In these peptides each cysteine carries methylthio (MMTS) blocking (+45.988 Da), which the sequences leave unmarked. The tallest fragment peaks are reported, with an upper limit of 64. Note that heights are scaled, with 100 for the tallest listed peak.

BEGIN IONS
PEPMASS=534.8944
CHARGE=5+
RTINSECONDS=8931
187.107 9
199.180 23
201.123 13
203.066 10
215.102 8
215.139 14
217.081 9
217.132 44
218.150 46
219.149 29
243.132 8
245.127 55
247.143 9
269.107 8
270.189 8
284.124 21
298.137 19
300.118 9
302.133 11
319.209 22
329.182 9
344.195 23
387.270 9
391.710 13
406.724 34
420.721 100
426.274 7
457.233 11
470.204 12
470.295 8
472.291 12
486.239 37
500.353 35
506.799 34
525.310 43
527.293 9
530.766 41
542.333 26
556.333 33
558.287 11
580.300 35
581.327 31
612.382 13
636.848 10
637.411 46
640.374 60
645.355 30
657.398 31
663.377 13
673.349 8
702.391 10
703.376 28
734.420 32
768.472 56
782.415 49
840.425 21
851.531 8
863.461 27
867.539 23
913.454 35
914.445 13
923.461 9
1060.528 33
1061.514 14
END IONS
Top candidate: LREQLKPFVVDSVVFMHNAIEAK - 99%
Formula: C122H196N32O33S
Precursor mass error: -0.3 ppm
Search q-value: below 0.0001
Source protein: Adenylosuccinate synthetase (ADE12, P80210)
Location: 199-221
Taxon: Saccharomyces cerevisiae
Measured neutral mass: 2669.436 Da
Identified fragments: y2-NH3 at 201.123; y2 at 218.150; b2 at 270.189; int. VDS-H2O at 284.124; int. VDS at 302.133; y3-H2O at 329.182; int. PFV at 344.195; y7 2+ at 391.710; y8 2+ at 457.233; int. KPFV at 472.291; b8 2+ at 506.799; b4 at 527.293; y9 2+ at 530.766; b9 2+ at 556.333; int. PFVVD at 558.287; y10 2+ at 580.300; a5 at 612.382; b5 at 640.374; y6 at 645.355; b11 2+ at 663.377; y12 2+ at 673.349; b6 at 768.472; y7 at 782.415; y8 at 913.454; y9 at 1060.528

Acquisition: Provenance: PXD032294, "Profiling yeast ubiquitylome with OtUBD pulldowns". The sample comes from Saccharomyces cerevisiae. Recorded for this sample: material: whole cell lysate, affinity pulldown eluate; medium: YPD; time: mid-exponential phase. Digestion enzyme: trypsin. Instrument: Q Exactive.